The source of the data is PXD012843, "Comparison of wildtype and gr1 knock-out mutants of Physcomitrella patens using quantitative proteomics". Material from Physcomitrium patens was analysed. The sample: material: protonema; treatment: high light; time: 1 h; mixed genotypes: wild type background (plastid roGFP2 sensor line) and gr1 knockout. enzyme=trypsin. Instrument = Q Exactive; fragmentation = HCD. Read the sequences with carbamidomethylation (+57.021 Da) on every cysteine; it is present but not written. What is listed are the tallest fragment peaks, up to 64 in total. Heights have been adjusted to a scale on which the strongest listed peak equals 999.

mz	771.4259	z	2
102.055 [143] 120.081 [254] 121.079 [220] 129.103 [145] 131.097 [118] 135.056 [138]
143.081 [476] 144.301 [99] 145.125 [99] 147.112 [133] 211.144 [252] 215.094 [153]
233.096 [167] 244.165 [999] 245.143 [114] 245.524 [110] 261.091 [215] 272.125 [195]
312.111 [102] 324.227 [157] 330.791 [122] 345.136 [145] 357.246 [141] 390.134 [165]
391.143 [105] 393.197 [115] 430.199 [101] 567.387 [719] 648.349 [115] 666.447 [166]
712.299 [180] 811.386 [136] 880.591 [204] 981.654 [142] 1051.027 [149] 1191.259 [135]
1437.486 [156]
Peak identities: 147.112 (y1) | 244.165 (y2) | 357.246 (y3) | 567.387 (y5) | 666.447 (y6) | 880.591 (y8) | 981.654 (y9) | 143.081 (b2) | 272.125 (b3) | 129.103 (y1-H2O) | 211.144 (int. PL) | 324.227 (int. PLI) | 391.143 (int. SDST) | 102.055 (immonium E)
Candidate peptides: {"AAESDSTTLVPLIPK": "very high"}
Modifications: none
Formula: C68H116N16O24
Monoisotopic mass: 1540.8348 Da
Error: +1.6 ppm
Bonds covered: 9 of 14
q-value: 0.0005
Source protein: Uncharacterized protein (LOC112274277, A0A2K1IR35)
Species: Physcomitrium patens
Order not shown by the fragments: S4-S6, T8-L9, P11-L12